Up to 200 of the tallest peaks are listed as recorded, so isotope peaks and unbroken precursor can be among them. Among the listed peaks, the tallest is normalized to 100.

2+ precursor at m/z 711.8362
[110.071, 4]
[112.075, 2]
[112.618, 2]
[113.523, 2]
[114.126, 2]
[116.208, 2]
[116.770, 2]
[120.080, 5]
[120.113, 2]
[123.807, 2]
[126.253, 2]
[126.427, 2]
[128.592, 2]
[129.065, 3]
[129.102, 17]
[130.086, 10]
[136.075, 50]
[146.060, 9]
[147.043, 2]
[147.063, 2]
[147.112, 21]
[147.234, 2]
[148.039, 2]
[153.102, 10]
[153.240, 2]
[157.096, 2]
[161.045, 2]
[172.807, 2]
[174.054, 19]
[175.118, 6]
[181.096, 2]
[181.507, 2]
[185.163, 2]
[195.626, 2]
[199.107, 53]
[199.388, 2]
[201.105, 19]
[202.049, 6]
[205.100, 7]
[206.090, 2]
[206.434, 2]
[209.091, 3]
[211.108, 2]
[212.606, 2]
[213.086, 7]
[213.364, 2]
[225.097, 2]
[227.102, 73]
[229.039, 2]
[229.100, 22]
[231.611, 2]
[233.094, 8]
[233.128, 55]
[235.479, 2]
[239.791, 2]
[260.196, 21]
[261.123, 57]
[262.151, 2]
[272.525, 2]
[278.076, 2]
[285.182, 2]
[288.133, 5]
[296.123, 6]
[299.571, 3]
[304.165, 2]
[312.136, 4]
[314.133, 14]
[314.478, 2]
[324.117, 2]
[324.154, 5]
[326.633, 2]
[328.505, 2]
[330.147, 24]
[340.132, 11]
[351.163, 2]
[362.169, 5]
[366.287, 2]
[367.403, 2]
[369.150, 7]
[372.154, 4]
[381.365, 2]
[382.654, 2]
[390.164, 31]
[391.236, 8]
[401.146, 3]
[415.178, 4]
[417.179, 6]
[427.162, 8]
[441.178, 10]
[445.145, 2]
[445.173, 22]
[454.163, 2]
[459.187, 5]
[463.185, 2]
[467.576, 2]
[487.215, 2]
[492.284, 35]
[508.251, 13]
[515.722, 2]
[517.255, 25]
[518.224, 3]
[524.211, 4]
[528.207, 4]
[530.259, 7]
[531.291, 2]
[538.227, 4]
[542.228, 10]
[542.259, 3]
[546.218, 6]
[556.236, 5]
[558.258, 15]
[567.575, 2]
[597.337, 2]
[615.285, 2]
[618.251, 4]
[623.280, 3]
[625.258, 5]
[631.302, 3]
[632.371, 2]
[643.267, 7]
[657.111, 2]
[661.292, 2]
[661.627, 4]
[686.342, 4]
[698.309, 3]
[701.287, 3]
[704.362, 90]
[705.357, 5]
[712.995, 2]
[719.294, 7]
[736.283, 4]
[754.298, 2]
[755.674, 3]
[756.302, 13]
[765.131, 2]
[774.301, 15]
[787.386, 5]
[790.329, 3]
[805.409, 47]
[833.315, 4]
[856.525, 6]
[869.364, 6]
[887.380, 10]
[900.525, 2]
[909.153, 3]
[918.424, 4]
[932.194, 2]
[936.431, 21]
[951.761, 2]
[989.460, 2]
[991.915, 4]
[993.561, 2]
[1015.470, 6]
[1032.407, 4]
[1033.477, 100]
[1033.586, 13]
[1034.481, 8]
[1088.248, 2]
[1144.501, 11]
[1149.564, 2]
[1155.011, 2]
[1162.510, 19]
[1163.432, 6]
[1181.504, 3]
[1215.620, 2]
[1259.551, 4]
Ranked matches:
#1 YPEPMTPDTMIK, firm, 99%
Modifications: none
Molecular formula: C63H99N13O20S2
Mass error: +0.5 ppm
Share of listed intensity explained: 43%
From protein: Laforin (EPM2A, O95278)
Position in protein: 208-219
Species: Homo sapiens
Fragment assignments: 129.102 [y1-H2O], 130.086 [y1-NH3], 136.075 [immonium Y], 147.112 [y1], 233.128 [a2], 260.196 [y2], 261.123 [b2], 296.123 [internal TPD-H2O], 312.136 [internal PMT-H2O], 314.133 [internal TPD], 324.154 [internal PEP], 330.147 [internal PMT], 362.169 [a3], 372.154 [b3-H2O], 390.164 [b3], 391.236 [y3], 415.178 [internal TPDT], 445.173 [internal MTPD], 459.187 [internal EPMT], 487.215 [b4], 492.284 [y4], 508.251 [y9-H2O++], 517.255 [y9++], 542.228 [internal PMTPD], 558.258 [internal PDTMI], 618.251 [b5], 701.287 [b6-H2O], 704.362 [y6], 805.409 [y7]

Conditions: The sample was obtained from Homo sapiens. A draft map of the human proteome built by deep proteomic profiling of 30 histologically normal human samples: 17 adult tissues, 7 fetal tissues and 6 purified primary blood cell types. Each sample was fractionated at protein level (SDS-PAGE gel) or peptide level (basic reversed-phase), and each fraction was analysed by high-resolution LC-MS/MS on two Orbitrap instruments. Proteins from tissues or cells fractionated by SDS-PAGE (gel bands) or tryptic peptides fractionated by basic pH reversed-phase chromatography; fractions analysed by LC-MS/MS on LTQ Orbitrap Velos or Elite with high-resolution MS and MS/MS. Sample conditions: clinical group: histologically normal; time: adult; material: ovary; extract: basic reversed-phase peptide fractionation; method: basic reversed-phase fractionation, LTQ Orbitrap Elite; fraction: 05. Digestion protease: trypsin. Spectra were acquired by HCD fragmentation.